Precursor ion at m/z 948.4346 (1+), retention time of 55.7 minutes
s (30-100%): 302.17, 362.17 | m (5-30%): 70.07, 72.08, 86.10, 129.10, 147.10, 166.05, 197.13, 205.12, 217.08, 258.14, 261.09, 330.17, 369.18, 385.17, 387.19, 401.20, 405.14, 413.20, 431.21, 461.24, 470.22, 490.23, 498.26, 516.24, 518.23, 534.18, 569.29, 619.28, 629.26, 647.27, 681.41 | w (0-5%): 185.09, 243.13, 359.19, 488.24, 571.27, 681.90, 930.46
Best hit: MESGIEPSV (secure)
Modifications: none
Intensity explained: 42%
Bonds covered: 5 of 8
Source protein: Glucose-induced degradation protein 8 homolog (GID8, Q9NWU2)
Order not shown by the fragments: M1-E2, S3-G4, S8-V9
Fragment annotation: 70.07 = imm P, 72.08 = imm V, 86.10 = imm L/I, 205.12 = y2, 258.14 = SGI internal, 261.09 = b2, 302.17 = y3, 387.19 = ESGI internal, 405.14 = b4, 413.20 = y4-H2O, 431.21 = y4, 490.23 = a5, 518.23 = b5, 619.28 = a6, 629.26 = b6-H2O, 647.27 = b6

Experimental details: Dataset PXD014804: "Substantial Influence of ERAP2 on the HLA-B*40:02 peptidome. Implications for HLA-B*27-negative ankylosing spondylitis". This sample is of Homo sapiens origin. Enzyme: none (no digestion step). Peptides were fragmented with HCD and the spectra were recorded on Q Exactive.